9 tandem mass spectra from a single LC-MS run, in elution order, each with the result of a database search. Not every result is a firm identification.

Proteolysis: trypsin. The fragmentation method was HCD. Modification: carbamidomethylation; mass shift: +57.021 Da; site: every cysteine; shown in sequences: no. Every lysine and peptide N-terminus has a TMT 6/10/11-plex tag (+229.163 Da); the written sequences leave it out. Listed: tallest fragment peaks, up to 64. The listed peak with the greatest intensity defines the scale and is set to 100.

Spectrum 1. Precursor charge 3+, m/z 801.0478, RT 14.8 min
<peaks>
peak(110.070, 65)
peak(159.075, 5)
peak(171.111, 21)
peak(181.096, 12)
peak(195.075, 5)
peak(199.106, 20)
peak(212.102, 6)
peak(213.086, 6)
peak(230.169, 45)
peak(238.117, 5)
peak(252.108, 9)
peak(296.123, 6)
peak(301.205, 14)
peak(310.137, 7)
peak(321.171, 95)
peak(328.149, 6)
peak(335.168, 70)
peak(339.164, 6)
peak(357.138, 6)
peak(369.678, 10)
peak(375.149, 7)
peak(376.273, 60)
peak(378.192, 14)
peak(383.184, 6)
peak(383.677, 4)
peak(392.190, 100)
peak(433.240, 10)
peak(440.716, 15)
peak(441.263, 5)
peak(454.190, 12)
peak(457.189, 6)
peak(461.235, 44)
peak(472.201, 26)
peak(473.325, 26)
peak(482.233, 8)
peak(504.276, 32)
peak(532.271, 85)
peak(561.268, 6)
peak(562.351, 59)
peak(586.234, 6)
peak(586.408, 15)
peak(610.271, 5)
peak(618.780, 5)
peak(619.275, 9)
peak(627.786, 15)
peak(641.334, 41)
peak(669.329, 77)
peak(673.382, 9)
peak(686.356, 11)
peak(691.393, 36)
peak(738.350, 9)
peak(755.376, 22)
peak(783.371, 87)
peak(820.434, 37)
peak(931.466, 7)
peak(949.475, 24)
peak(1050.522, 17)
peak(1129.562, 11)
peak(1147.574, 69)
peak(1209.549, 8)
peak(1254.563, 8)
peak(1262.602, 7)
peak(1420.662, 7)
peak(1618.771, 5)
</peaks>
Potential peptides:
- ACAHNPTGTDPTEEEWK (99%)
Modified residues: only the fixed ones
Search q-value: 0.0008
Identified fragments: y1 +K 376.273, y2 +W 562.351, y3 +E 691.393, y4 +E 820.434, y5 +E 949.475, y6 +T 1050.522, y7 +P 1147.574, y8 +D 1262.602, y10 +GT 1420.662, y12 +PT 1618.771, b1 +A 301.205, b2 +C 461.235, b3 +A 532.271, b4 +H 669.329, b4^2 335.168, b5 +N 783.371, b5^2 392.190, b6^2 +P 440.716, b10 1254.563, b10^2 627.786, y3-18 673.382, y5-18 931.466, y7-18 1129.562, b5-18^2 383.184, b5-17^2 383.677, b7-18^2 482.233, b9-18^2 561.268, b10-18^2 618.780, b10-17^2 619.275, a2 433.240, a3 504.276, a4 641.334, a5 755.376, internal-TG 159.075, internal-PT-28 171.111, internal-PT-18 181.096, internal-PT 199.106, internal-NP 212.102, internal-DP 213.086, internal-HN 252.108, internal-PTE-18 310.137, internal-PTE 328.149, internal-TGTD 375.149, internal-PTEE 457.189, internal-PTGTD 472.201, internal-PTEEE 586.234, imm(H) 110.070, cleaved tag 230.169

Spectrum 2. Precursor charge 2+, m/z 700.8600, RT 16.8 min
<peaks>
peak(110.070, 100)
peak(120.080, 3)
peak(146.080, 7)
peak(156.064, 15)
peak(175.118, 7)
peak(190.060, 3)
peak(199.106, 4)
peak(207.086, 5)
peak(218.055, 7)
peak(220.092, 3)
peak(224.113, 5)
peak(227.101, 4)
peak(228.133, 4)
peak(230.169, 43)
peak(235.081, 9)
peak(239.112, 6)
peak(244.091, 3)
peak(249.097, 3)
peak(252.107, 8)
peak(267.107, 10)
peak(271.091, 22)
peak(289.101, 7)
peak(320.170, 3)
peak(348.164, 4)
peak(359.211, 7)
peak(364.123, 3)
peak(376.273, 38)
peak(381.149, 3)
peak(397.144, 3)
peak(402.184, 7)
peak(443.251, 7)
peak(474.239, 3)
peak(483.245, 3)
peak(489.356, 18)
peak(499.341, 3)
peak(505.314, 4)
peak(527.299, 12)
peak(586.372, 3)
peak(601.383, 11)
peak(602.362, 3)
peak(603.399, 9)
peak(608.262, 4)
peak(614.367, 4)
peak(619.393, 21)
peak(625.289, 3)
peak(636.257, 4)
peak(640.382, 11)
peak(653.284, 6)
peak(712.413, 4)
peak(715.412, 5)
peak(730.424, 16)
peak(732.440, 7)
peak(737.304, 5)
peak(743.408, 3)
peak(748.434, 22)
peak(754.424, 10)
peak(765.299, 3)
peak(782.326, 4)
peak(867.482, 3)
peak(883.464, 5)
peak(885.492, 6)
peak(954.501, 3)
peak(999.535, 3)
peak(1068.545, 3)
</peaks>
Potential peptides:
- EPALNEANLSN (90%)
Modified residues: only the fixed ones
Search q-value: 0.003
Identified fragments: y2 +SN 220.092, b1 +E 359.211, b3 +PA 527.299, b4 +L 640.382, b5 +N 754.424, b6 +E 883.464, b7 +A 954.501, b8 +N 1068.545, cleaved tag 230.169

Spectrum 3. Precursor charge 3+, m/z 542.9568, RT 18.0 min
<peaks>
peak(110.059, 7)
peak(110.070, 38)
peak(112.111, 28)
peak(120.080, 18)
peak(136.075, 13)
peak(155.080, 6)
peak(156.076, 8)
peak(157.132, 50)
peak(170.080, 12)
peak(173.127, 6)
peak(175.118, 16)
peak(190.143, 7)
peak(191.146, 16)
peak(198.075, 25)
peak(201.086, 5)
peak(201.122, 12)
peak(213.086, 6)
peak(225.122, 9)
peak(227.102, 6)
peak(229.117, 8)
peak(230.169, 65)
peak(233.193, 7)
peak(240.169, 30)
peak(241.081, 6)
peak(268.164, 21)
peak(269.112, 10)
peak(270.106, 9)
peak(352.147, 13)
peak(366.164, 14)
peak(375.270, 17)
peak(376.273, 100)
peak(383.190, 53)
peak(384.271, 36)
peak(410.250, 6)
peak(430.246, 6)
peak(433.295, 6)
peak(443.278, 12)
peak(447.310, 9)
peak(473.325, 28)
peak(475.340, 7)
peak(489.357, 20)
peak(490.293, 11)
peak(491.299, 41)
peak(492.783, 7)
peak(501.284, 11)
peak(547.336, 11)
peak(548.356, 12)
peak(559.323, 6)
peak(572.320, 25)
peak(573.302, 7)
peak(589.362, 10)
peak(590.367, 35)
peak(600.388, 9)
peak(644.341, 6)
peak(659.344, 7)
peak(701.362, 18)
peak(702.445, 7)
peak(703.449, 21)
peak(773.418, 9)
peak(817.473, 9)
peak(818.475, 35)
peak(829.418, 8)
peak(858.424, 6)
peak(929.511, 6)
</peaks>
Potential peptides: not identified

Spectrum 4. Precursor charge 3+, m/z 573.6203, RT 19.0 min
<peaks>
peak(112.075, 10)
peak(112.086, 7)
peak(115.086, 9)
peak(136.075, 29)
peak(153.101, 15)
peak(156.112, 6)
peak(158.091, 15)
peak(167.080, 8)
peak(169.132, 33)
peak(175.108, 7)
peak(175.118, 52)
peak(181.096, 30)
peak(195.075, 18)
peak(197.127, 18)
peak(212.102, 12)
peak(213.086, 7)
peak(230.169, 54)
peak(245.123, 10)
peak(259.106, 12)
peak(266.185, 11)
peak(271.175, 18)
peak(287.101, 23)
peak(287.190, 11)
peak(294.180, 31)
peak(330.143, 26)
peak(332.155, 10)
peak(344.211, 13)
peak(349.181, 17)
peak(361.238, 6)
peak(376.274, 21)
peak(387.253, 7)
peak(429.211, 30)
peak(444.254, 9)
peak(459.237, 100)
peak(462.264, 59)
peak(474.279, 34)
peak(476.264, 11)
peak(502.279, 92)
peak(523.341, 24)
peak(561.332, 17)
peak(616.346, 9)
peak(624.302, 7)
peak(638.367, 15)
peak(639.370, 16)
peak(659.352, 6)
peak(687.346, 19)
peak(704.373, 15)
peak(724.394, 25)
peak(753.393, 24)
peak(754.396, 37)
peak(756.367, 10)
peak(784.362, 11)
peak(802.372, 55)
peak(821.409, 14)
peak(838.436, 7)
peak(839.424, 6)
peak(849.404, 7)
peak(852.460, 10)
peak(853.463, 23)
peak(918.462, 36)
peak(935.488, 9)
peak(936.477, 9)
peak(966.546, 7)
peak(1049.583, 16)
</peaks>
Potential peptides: unassigned

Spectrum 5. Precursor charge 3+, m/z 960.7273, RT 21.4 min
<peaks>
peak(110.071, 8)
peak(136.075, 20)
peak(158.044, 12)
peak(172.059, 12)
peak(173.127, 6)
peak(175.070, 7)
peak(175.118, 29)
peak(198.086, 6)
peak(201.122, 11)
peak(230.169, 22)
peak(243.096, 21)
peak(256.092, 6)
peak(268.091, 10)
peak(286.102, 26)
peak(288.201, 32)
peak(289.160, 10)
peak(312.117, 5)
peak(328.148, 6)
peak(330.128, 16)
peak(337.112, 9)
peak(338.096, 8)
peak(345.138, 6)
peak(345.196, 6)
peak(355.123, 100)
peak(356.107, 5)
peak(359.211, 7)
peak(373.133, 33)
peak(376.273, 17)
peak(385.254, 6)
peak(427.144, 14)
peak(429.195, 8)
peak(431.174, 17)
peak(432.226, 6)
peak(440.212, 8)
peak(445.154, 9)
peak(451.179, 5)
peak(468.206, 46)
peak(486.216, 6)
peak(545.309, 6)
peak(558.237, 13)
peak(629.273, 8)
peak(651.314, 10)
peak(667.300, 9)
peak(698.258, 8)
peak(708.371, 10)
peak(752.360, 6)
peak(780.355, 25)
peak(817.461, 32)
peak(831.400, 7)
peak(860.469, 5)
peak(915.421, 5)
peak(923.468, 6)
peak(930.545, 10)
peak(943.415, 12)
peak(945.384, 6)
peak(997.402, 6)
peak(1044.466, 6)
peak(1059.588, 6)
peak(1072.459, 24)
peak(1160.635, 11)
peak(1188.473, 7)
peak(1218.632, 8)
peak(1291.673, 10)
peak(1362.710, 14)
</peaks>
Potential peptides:
- EYEEYEPTEEYDQYDEYAER selected as M+1 (90%)
Modified residues: only the fixed ones
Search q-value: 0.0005
Identified fragments: y1 +R 175.118, y5 667.300, y7 +YD 945.384, y9 +DQ 1188.473, b1 +E 359.211, b3 +YE 651.314, b4 +E 780.355, b5 +Y 943.415, b6 +E 1072.459, a4 752.360, a5 915.421, a6 1044.466, imm(Y) 136.075, cleaved tag 230.169

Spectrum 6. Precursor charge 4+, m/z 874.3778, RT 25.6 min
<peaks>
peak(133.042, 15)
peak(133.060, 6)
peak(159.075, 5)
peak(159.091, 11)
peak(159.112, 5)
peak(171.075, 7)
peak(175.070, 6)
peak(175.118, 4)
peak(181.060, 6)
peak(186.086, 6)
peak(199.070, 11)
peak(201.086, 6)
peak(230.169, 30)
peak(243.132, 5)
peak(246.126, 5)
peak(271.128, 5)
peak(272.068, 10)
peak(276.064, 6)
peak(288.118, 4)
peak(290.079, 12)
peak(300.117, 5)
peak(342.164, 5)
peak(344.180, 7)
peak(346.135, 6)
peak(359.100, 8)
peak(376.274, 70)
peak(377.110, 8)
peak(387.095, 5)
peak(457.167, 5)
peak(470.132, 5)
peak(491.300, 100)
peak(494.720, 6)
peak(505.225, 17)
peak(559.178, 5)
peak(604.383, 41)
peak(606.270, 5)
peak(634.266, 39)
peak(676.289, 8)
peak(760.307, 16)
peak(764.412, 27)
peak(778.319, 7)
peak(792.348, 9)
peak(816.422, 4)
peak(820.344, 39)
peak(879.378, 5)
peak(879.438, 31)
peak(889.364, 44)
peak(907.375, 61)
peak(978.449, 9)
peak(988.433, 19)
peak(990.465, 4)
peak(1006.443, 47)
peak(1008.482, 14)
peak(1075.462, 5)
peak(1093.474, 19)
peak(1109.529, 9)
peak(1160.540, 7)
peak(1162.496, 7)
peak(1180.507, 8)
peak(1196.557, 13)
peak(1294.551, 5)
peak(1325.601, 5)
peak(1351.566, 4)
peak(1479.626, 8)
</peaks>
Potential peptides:
- CDEWSVSSNGQIECESAESTEDCIDK selected as M+1 (99%)
Modified residues: only the fixed ones
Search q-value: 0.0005
Identified fragments: y1 +K 376.274, y2 +D 491.300, y3 +I 604.383, y4 +C 764.412, y5 +D 879.438, y6 +E 1008.482, y7 +T 1109.529, y8 +S 1196.557, y9 +E 1325.601, b2 +CD 505.225, b3 +E 634.266, b4 +W 820.344, b5 +S 907.375, b6 +V 1006.443, b7 +S 1093.474, b8 +S 1180.507, b9 +N 1294.551, b10 +G 1351.566, b11 +Q 1479.626, y6-18 990.465, b5-18 889.364, b6-18 988.433, b7-18 1075.462, b8-18 1162.496, a3 606.270, a4 792.348, a5 879.378, a6 978.449, internal-SA 159.075, internal-SS 175.070, internal-GQ 186.086, internal-AE 201.086, internal-IE 243.132, internal-EC-18 272.068, internal-DC 276.064, internal-ESA 288.118, internal-EC 290.079, internal-SSNG 346.135, internal-CES-18 359.100, internal-CES 377.110, imm(C(cam)) 133.042, imm(W) 159.091, cleaved tag 230.169

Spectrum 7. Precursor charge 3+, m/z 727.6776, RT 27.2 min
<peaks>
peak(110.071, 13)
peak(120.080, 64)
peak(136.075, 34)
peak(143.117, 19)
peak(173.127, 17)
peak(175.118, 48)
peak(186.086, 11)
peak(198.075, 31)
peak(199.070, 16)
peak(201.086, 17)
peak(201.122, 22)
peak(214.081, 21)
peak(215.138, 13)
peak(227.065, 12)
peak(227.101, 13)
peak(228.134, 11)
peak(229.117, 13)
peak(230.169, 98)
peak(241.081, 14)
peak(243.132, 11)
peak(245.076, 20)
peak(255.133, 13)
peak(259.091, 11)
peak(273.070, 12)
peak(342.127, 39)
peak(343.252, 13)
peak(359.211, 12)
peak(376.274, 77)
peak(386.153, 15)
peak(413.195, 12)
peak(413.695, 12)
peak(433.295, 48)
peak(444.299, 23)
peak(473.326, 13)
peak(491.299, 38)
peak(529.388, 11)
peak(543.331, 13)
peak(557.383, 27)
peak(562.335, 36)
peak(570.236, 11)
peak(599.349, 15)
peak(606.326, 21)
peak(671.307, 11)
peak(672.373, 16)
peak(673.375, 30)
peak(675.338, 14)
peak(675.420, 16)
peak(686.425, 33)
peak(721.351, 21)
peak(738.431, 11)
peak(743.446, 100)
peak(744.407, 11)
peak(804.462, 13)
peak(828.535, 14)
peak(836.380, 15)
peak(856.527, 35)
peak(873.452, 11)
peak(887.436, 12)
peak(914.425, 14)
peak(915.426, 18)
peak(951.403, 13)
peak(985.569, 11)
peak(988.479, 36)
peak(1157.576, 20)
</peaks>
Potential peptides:
- LTLEGLEEDDDDDDK selected as M+1 (90%)
Modified residues: only the fixed ones
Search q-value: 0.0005
Identified fragments: y1 +K 376.274, y2 +D 491.299, y3 +D 606.326, y4 +D 721.351, y5 +D 836.380, y6 +D 951.403, b1 +L 343.252, b2 +T 444.299, b3 +L 557.383, b4 +E 686.425, b5 +G 743.446, b6 +L 856.527, b7 +E 985.569, a3 529.388, a6 828.535, cleaved tag 230.169

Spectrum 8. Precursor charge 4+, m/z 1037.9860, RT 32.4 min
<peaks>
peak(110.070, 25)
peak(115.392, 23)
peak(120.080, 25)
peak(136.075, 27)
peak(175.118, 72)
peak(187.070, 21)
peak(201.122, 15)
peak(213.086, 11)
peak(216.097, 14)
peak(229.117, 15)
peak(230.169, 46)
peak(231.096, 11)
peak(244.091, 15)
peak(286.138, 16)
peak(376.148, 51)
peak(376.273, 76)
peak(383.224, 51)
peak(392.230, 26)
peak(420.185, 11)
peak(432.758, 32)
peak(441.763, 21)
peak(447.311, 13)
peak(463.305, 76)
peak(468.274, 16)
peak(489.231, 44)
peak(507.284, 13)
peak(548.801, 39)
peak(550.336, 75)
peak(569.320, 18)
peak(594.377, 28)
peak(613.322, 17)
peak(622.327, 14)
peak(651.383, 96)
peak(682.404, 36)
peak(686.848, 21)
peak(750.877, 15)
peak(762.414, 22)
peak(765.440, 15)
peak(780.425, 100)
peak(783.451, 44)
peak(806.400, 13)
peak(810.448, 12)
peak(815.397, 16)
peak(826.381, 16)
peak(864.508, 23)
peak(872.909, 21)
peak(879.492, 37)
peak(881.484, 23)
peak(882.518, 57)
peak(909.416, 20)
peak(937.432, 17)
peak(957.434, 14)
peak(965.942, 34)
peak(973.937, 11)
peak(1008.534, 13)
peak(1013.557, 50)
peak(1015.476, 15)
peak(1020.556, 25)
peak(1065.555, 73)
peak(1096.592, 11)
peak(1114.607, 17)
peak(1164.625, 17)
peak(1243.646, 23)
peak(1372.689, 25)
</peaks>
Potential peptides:
- THTLTVMTEEQEDEGVYTCIATN[Deamidated]EVGEVETSSK selected as M+2 (75%)
- THTLTVMTEEQEDEGVYTCIATNEVGEVETSSK selected as M+3 (15%)
Identified fragments under the best match: y1 +K 376.273, y2 +S 463.305, y3 +S 550.336, y4 +T 651.383, y5 +E 780.425, y6 +V 879.492, y7 +E 1008.534, y8 +G 1065.555, y9 +V 1164.625, b2 +TH 468.274, b3 +T 569.320, b4 +L 682.404, b5 +T 783.451, b5^2 392.230, b6 +V 882.518, b6^2 441.763, b7 +M 1013.557, b7^2 507.284, b8 +T 1114.607, b9 +E 1243.646, b9^2 622.327, b10 +E 1372.689, b10^2 686.848, b11^2 +Q 750.877, b12^2 +E 815.397, b13^2 +D 872.909, b14^2 +E 937.432, b15^2 +G 965.942, b16^2 +V 1015.476, y5-18 762.414, b5-18 765.440, b5-18^2 383.224, b6-18 864.508, b6-18^2 432.758, b8-18 1096.592, b8-18^2 548.801, b9-18^2 613.322, b15-17^2 957.434, internal-EG 187.070, internal-TV 201.122, internal-TE-18 213.086, internal-EV 229.117, internal-TE 231.096, internal-EGV 286.138, imm(H) 110.070, imm(Y) 136.075, cleaved tag 230.169

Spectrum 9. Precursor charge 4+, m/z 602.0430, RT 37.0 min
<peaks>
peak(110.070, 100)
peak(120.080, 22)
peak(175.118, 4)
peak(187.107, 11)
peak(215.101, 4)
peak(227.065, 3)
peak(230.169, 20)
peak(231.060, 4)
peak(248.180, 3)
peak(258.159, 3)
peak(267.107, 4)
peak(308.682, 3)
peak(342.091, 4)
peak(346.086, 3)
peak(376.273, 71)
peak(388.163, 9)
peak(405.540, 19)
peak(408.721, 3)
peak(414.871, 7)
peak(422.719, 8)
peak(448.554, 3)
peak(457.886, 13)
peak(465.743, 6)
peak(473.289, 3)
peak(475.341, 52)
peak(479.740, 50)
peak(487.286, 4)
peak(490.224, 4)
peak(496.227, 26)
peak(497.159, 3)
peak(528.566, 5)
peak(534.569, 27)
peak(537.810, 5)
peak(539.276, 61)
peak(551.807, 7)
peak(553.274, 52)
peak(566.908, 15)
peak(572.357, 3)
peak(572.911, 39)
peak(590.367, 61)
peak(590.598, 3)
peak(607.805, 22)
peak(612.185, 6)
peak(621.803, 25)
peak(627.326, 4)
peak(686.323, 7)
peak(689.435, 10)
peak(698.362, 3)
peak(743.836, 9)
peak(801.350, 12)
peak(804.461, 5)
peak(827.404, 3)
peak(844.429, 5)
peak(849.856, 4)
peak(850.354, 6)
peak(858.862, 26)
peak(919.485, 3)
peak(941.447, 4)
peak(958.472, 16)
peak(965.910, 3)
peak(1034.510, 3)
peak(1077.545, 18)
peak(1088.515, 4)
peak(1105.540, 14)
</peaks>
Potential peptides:
- EREAENFHEDDDVDVK (98%)
Modified residues: only the fixed ones
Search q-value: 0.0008
Identified fragments: y1 +K 376.273, y2 +V 475.341, y3 +D 590.367, y4 +V 689.435, y5 +D 804.461, y6 +D 919.485, y7 +D 1034.510, b2^2 +ER 258.159, b5 +EAE 844.429, b5^2 422.719, b6 +N 958.472, b6^2 479.740, b7 +F 1105.540, b7^2 553.274, b8^2 +H 621.803, b8^3 414.871, b9^2 +E 686.323, b9^3 457.886, b10^2 +D 743.836, b10^3 496.227, b11^2 +D 801.350, b11^3 534.569, b12^2 +D 858.862, b12^3 572.911, b14^2 +VD 965.910, y3-18 572.357, b3-17 627.326, b4-17 698.362, b5-17 827.404, b6-17 941.447, b7-17 1088.515, b12-18^2 849.856, b12-17^2 850.354, a7 1077.545, internal-DV-28 187.107, internal-DV 215.101, internal-DD 231.060, internal-HE 267.107, internal-DDD 346.086, internal-HEDD 497.159, imm(H) 110.070, imm(F) 120.080, cleaved tag 230.169